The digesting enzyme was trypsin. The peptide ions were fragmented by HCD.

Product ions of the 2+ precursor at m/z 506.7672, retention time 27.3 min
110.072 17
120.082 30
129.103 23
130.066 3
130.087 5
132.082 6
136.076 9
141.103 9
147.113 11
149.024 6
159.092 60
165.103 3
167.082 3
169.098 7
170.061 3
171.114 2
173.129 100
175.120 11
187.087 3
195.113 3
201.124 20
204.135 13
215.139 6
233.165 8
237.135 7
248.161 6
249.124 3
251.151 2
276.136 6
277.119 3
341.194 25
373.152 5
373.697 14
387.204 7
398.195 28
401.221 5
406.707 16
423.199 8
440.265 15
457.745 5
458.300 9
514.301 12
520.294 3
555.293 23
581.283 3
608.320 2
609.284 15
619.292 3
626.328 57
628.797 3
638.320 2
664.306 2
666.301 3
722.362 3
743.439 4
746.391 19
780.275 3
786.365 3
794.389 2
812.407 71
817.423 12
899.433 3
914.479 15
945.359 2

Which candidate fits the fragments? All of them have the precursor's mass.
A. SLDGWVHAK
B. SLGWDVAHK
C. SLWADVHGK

C: SLWADVHGK.

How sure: 99%
Annotated peaks:
- y1, 147.11
- y2, 204.14
- y3, 341.19
- y4, 440.27
- y5, 555.29
- y6, 626.33
- y7, 812.41
- y7²⁺, 406.71
- b2, 201.12
- b3, 387.20
- y1-H2O, 129.10
- y1-NH3, 130.09
- y6-H2O, 608.32
- y7-H2O, 794.39
- y7-NH3²⁺, 398.20
- a2, 173.13
- int VH, 237.14
- int WAD, 373.15
- int ADVH, 423.20
- immonium H, 110.07
- immonium W, 159.09